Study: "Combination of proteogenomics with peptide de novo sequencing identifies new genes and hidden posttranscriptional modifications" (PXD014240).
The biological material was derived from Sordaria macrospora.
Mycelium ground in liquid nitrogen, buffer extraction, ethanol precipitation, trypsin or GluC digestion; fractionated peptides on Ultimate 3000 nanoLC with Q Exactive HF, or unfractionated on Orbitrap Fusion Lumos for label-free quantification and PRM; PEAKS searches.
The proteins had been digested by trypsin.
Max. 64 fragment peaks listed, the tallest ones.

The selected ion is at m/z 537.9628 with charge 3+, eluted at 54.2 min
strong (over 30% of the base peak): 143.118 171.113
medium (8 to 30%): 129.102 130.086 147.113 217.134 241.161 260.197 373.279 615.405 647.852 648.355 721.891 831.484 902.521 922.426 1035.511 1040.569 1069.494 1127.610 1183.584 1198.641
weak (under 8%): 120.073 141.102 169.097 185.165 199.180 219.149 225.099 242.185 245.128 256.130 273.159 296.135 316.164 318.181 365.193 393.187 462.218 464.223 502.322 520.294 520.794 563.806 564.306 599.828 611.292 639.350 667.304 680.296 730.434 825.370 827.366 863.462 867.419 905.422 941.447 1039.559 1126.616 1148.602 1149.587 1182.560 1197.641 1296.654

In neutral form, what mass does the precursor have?
(m/z − 1.00728) × 3 = 1610.867 Da.

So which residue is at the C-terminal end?
K = lysine.

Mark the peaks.
147.113 [y1], 260.197 [y2], 373.279 [y3], 502.322 [y4], 615.405 [y5], 730.434 [y6], 831.484 [y7], 902.521 [y8], 1039.559 [y9], 520.294 [y9 2+], 1126.616 [y10], 563.806 [y10 2+], 1197.641 [y11], 647.852 [y12 2+], 171.113 [b2], 318.181 [b3], 129.102 [y1-H2O], 130.086 [y1-NH3], 242.185 [y2-H2O], 639.350 [y12-NH3 2+], 611.292 [b12-H2O 2+], 143.118 [a2], 141.102 [int PA-CO], 169.097 [int PA], 217.134 [int FP-CO], 225.099 [int SH], 245.128 [int FP], 256.130 [int PAS], 296.135 [int ASH], 316.164 [int FPA], 393.187 [int PASH], 464.223 [int PASHA]

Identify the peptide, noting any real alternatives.
AVFPASHATDLEILK (0.99)

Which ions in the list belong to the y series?
y1, y2, y3, y4, y5, y6, y7, y8, y9, y10, y11 and y12.